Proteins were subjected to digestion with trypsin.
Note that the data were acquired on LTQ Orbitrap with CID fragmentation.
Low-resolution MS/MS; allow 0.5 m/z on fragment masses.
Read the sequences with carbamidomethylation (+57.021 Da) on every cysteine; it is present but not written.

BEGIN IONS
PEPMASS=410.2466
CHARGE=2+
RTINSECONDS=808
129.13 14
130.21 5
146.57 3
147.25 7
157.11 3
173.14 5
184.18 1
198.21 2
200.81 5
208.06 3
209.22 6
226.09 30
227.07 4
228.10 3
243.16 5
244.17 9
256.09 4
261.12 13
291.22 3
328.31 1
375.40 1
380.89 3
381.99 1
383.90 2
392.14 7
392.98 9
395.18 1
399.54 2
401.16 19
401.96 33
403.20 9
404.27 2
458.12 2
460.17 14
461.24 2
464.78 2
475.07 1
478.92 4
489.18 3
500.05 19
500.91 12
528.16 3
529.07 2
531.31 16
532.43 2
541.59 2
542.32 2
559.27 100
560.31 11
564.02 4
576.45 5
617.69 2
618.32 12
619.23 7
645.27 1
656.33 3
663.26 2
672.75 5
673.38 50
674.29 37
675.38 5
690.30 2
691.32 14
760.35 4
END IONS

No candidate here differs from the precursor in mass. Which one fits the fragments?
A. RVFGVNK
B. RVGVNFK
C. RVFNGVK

Answer: A, RVFGVNK.

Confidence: very strong
Assignments: 129.13 a1 or y1-H2O | 209.22 y4++ | 243.16 y2-H2O | 244.17 y2-NH3 | 256.09 b2 | 261.12 y2 | 401.16 prec-H2O++ | 403.20 b3 | 404.27 b3 13C | 460.17 b4 | 461.24 b4 13C | 531.31 a5 | 559.27 b5 | 560.31 b5 13C | 656.33 b6-NH3 | 663.26 y6 | 673.38 b6